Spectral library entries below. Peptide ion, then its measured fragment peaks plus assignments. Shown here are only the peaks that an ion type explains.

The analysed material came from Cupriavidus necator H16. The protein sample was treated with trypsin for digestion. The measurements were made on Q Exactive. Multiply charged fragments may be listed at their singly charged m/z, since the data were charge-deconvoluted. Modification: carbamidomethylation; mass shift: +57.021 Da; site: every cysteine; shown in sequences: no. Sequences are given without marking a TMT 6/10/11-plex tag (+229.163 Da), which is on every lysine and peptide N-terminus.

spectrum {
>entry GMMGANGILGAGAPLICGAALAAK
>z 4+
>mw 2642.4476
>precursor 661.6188
1) pic 104.0538 / 113 [immonium M]
2) pic 186.0884 / 122 [int. GAG]
3) pic 226.1197 / 72 [int. GAP]
4) pic 230.1716 / 809 [tag ion]
5) pic 257.1254 / 79 [int. GAGA]
6) pic 289.0977 / 139 [int. CGA]
7) pic 324.2301 / 116 [int. PLI]
8) pic 360.1348 / 74 [int. CGAA]
9) pic 376.2776 / 881 [y1]
10) pic 418.2332 / 72 [b2]
11) pic 447.3141 / 844 [y2]
12) pic 518.3520 / 837 [y3]
13) pic 549.2669 / 128 [b3]
14) pic 606.2864 / 259 [b4]
15) pic 631.4260 / 326 [y4]
16) pic 677.3339 / 78 [b5]
17) pic 702.4605 / 220 [y5]
18) pic 791.3745 / 109 [b6]
19) pic 830.5141 / 174 [y7]
20) pic 848.3992 / 1000 [b7]
21) pic 961.4747 / 143 [b8]
22) pic 1313.7645 / 75 [y11]
}
Match probability: 0.99